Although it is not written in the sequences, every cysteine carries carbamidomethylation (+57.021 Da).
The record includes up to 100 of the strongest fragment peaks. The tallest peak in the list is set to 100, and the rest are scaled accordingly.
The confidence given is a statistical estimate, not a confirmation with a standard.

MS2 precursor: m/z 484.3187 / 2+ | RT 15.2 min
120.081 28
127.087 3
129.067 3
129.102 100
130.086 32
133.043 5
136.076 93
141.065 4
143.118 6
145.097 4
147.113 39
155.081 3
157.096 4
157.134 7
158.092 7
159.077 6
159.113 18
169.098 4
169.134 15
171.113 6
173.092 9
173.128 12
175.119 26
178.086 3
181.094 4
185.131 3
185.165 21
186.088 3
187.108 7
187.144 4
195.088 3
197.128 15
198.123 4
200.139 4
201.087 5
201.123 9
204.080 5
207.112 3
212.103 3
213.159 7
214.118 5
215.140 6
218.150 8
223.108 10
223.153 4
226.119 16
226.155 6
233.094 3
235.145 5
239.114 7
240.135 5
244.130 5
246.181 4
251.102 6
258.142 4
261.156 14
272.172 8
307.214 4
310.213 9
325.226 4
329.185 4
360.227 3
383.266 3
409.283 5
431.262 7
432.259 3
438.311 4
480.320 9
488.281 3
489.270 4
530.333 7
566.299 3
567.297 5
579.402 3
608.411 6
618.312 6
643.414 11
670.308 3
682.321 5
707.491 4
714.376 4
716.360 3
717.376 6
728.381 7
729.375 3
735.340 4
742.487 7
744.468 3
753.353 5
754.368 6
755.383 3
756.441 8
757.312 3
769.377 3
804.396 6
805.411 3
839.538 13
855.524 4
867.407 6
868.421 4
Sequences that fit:
- KPVIVAVNK, almost certain, 99%
Mods: none
Elemental formula: C45H82N12O11
Precursor error: +0.3 ppm
Observed mass: 966.623 Da
Residues the ladder does not order: none
Explained peaks: 129.102 y1-18; 130.086 y1-17; 147.113 y1; 226.155 b2; 244.130 y2-17; 261.156 y2; 307.214 b3-18; 325.226 b3; 360.227 y3; 431.262 y4; 438.311 b4; 530.333 y5; 608.411 b6; 643.414 y6; 707.491 b7; 742.487 y7; 839.538 y8

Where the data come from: Digestion was done with trypsin. The instrument in this experiment was Q Exactive HF; ions were fragmented by HCD.